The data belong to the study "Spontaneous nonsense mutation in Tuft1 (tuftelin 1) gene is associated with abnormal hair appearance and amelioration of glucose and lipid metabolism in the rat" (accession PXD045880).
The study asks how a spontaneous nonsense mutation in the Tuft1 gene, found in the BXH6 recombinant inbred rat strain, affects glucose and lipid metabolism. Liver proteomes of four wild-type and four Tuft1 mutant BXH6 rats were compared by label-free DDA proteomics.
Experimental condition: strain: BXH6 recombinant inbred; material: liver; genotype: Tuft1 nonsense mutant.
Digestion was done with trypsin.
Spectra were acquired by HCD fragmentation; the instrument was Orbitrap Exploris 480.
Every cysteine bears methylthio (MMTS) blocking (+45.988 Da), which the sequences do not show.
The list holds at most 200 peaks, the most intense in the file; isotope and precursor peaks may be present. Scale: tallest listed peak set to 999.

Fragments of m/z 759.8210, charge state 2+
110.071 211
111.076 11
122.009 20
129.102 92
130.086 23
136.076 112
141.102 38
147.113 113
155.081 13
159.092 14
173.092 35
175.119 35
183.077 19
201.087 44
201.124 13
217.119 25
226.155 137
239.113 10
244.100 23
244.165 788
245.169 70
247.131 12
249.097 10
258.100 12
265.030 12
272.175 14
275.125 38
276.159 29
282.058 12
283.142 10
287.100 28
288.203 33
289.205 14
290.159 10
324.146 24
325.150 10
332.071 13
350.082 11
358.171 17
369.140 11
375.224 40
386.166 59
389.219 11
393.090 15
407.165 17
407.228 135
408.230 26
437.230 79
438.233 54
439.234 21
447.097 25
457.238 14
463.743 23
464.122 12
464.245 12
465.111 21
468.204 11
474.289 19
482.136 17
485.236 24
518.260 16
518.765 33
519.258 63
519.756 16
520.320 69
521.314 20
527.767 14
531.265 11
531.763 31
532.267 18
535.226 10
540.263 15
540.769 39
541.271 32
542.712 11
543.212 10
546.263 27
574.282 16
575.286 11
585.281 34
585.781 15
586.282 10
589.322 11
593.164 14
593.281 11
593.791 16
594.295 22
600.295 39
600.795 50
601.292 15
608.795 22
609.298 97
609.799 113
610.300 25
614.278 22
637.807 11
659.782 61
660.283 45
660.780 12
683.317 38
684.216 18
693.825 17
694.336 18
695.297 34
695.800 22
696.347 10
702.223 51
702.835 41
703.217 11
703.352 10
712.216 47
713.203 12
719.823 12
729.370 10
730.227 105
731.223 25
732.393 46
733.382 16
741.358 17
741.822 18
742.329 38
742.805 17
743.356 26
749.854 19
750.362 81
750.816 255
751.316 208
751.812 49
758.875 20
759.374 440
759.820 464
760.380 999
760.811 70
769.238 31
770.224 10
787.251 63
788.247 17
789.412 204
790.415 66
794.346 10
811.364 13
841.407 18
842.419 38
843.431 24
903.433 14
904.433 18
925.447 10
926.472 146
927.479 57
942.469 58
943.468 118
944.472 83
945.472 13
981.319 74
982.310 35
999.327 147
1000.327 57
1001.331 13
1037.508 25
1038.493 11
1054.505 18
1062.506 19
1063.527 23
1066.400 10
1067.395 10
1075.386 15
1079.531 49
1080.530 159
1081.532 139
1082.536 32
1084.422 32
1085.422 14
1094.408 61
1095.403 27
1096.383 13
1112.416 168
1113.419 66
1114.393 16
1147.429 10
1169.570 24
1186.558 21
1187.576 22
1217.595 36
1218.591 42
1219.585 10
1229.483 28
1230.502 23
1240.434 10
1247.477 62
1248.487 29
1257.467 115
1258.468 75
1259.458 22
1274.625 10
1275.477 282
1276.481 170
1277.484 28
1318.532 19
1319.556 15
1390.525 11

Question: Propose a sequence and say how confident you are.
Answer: EACDQHGPDIYPK [confident]

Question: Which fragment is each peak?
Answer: 110.071 immonium H; 111.076 immonium H isotope; 129.102 y1-H2O; 130.086 y1-NH3; 136.076 immonium Y; 147.113 y1; 155.081 int(GP); 173.092 a2; 183.077 b2-H2O; 201.087 b2; 226.155 y2-H2O; 244.165 y2; 245.169 y2 isotope; 265.030 int(CD); 332.071 b3-H2O; 350.082 b3; 389.219 y3-H2O; 393.090 int(CDQ); 407.165 int(HGPD); 407.228 y3; 408.230 y3 isotope; 447.097 b4-H2O; 463.743 y8++; 464.245 y8++ isotope; 465.111 b4; 518.765 y9-H2O++; 519.258 y9-NH3++; 519.756 y9-NH3++ isotope; 527.767 y9++; 585.281 y10++; 585.781 y10++ isotope; 586.282 y10++ 2nd isotope; 593.164 b5; 659.782 y11++; 660.283 y11++ isotope; 660.780 y11++ 2nd isotope; 695.297 y12++; 695.800 y12++ isotope; 712.216 b6-H2O; 713.203 b6-NH3; 730.227 b6; 732.393 y6; 750.816 precursor-H2O++; 751.316 precursor-H2O++ isotope; 751.812 precursor-H2O++ 2nd isotope; 759.820 precursor++; 769.238 b7-H2O; 770.224 b7-NH3; 787.251 b7; 789.412 y7; 790.415 y7 isotope; 926.472 y8; 927.479 y8 isotope; 981.319 b9-H2O; 999.327 b9; 1000.327 b9 isotope; 1001.331 b9 2nd isotope; 1037.508 y9-NH3; 1084.422 a10; 1085.422 a10 isotope; 1094.408 b10-H2O; 1095.403 b10-H2O isotope; 1112.416 b10; 1113.419 b10 isotope; 1169.570 y10; 1247.477 a11; 1248.487 a11 isotope; 1257.467 b11-H2O; 1258.468 b11-H2O isotope; 1275.477 b11; 1276.481 b11 isotope; 1277.484 b11 2nd isotope

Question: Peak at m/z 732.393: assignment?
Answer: m/z 732.393 is labelled y6, which refers to the last 6 residues (PDIYPK), charge 1+.